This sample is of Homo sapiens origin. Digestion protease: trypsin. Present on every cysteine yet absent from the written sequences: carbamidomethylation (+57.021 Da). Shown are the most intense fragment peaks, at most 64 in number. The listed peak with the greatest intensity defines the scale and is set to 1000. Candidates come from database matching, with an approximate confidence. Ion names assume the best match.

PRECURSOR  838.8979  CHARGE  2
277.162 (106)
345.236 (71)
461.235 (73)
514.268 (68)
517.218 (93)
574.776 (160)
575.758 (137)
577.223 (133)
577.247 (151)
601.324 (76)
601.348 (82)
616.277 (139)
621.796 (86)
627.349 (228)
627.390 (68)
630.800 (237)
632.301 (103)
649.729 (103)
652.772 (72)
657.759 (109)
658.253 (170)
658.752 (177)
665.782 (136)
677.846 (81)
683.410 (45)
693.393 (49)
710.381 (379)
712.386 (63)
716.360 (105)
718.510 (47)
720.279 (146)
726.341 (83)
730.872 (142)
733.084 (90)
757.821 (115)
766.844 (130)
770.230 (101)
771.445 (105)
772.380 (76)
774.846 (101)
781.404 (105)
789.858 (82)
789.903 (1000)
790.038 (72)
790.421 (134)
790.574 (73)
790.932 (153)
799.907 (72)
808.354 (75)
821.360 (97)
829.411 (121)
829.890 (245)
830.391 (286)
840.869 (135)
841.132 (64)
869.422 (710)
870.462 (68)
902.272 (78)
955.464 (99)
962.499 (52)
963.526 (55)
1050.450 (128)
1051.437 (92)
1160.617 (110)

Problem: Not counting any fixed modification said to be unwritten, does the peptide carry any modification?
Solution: Yes. To report: phosphorylation on T6 and phosphorylation on Y11.

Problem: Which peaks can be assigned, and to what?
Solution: b4 (514.268), y3 (517.218), y4 (616.277), b5 (627.349), b6-H3PO4 (710.381), y6 (772.380), y12^2 (774.846), precursor-H3PO4^2 (789.903), b6 (808.354), precursor-H2O^2 (829.890), precursor-NH3^2 (830.391), y7 (869.422), b9-H3PO4 (963.526), y8 (1050.450)

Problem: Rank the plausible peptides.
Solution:
* KQEQLT(ph)PGVVY(ph)VR, 99%

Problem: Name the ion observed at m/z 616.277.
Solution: Identity of m/z 616.277: y4 - the last 4 residues (VYVR), charge 1+.

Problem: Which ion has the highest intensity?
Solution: The peak at m/z 789.903 comes from precursor-H3PO4^2, that is, the whole peptide after loss of phosphoric acid.

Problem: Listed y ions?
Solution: y3, y4, y6, y7, y8 and y12.

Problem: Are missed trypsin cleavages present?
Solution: It contains 1, located after K1.